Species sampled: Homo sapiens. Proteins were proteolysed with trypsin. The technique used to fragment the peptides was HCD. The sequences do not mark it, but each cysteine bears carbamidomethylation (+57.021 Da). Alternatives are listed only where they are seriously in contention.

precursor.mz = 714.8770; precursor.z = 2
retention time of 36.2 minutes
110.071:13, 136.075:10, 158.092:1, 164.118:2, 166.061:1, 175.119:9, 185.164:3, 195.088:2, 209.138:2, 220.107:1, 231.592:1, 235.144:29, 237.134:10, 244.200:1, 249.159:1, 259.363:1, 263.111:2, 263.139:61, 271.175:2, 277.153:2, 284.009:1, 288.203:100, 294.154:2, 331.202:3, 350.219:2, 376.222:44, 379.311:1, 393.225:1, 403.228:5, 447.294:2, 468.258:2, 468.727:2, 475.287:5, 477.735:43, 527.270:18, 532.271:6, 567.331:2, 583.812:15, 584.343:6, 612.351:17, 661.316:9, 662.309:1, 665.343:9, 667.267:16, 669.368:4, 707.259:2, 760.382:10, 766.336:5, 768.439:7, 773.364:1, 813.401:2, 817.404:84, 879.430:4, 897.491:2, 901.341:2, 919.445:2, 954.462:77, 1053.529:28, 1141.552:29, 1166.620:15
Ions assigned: 175.119 is y(1), 288.203 is y(2), 403.228 is y(3), 532.271 is y(4), 661.316 is y(5), 760.382 is y(6), 817.404 is y(7), 954.462 is y(8), 477.735 is y(8)(2+), 1053.529 is y(9), 527.270 is y(9)(2+), 1166.620 is y(10), 583.812 is y(10)(2+), 665.343 is y(11)(2+), 263.139 is b(2), 376.222 is b(3), 475.287 is b(4), 612.351 is b(5), 669.368 is b(6), 768.439 is b(7), 1141.552 is b(10), 158.092 is y(1)-NH3, 271.175 is y(2)-NH3, 468.727 is y(8)-H2O(2+), 235.144 is a(2), 447.294 is a(4), 195.088 is int(HG), 209.138 is int(VH-CO), 237.134 is int(VH), 249.159 is int(YI-CO), 277.153 is int(YI), 294.154 is int(VHG), 350.219 is int(IVH), 393.225 is int(VHGV), 110.071 is imm(H), 136.075 is imm(Y)
Candidate sequences:
1. VYIVHGVQ[Deamidated]EDLR | 99%
Theoretical neutral mass: 1427.7409 Da | Cleavages seen: 11 of 11 | Protein match: Exosome complex component RRP42 (EXOSC7, Q15024) | Taxon: Homo sapiens | Precursor neutral mass: 1427.739 Da